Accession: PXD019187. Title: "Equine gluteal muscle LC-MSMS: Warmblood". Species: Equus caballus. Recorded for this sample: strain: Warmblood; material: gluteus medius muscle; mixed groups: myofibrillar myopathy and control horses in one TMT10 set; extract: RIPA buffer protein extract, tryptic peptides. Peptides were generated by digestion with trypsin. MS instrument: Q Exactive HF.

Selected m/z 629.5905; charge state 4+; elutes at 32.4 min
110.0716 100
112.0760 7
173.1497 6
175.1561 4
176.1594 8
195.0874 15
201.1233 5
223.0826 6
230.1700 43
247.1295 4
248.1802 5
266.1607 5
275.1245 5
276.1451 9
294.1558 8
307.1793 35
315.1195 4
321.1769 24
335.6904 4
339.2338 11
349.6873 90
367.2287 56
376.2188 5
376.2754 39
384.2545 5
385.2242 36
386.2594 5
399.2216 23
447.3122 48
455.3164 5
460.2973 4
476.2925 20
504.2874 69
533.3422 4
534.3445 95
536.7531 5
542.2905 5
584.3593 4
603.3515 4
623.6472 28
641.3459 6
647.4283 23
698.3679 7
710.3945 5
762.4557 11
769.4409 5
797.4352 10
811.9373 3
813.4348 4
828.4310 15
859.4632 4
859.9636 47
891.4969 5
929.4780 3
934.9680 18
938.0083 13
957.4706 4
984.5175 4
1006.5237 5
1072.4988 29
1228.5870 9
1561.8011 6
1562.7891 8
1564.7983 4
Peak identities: 376.2754: y1 +K(tmt), 447.3122: y2 +A, 534.3445: y3 +S, 647.4283: y4 +I, 762.4557: y5 +D, 891.4969: y6 +E, 1006.5237: y7 +D, 859.9636: y11^2, 938.0083: y13^2 +GV, 367.2287: b1 +(tmt)-H, 504.2874: b2 +H, 641.3459: b3 +H, 321.1769: b3^2, 698.3679: b4 +G, 349.6873: b4^2, 797.4352: b5 +V, 399.2216: b5^2, 542.2905: b10^3, 934.9680: b12^2 +ED, 623.6472: b12^3, 339.2338: a1, 476.2925: a2, 769.4409: a5, 195.0874: internal HG, 201.1233: internal IS, 247.1295: internal HH-28, 275.1245: internal HH, 294.1558: internal HGV, 455.3164: internal PK(tmt), 584.3593: internal PK(tmt)E, 828.4310: internal PK(tmt)EED, 957.4706: internal PK(tmt)EEDE, 110.0716: H immonium, 230.1700: tag ion
Candidates: {"(tmt)-HHHGVPK(tmt)EEDEDISAK(tmt)": 0.99}
Mods: a TMT 6/10/11-plex tag on the N-terminus, a TMT 6/10/11-plex tag on K7 and a TMT 6/10/11-plex tag on K16 | Molecular formula: C101[13C]12H178N27[15N]3O34 | Calculated monoisotopic mass: 2514.3435 Da | Precursor mass error: -4.2 ppm | Species: Equus caballus | Neutral mass: 2514.333 Da | Order not fixed by the main ion series: P6-E9